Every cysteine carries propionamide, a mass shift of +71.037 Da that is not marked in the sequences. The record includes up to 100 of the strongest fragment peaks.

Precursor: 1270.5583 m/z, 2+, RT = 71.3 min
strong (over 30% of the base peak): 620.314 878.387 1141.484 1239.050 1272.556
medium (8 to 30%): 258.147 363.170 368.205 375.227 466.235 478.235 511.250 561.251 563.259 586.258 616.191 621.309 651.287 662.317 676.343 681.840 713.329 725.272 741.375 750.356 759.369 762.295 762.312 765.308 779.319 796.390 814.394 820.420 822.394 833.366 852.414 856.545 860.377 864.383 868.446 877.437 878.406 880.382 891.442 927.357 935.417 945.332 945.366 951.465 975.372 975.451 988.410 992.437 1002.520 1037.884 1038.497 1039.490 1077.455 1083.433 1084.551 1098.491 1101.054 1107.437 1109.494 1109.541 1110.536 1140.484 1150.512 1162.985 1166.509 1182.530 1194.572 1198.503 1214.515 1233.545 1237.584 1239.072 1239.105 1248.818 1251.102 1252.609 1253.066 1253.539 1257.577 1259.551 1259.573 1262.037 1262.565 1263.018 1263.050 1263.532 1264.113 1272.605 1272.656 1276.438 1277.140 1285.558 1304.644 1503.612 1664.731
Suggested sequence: IM(ox)QSSSEVGYDAM(ox)AGDFVNMVEK
Probability correct: 90%
Molecular formula: C106H166N26O40S3
Precursor error: +4.1 ppm
Share of listed intensity explained: 18%
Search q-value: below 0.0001
Source protein: 60 kDa heat shock protein, mitochondrial (HSPD1, P10809)
Residues: 494-516
Taxon: Homo sapiens
Order taken from the database: I1-M2, Q3-S5, S6-E7, D11-M13, G15-V18, N19-M20, V21-K23
Marked peaks: 375.227 is y3, 620.314 is y5, 1038.497 is y9, 1109.541 is y10, 1140.484 is y21++, 563.259 is b5, 779.319 is b7, 878.387 is b8, 935.417 is b9, 1098.491 is b10, 258.147 is y2-H2O, 762.295 is b7-NH3, 814.394 is b8-CH4SO, 860.377 is b8-H2O, 1262.037 is parent-NH3++, 1110.536 is y10 M+1

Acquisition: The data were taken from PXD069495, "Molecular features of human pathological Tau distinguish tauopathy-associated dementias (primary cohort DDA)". Origin (species): Homo sapiens. The sample: material: cerebral cortex; clinical group: chronic traumatic encephalopathy; extract: sarkosyl-insoluble fraction. Enzyme used for proteolysis: trypsin. Data acquired on timsTOF Pro.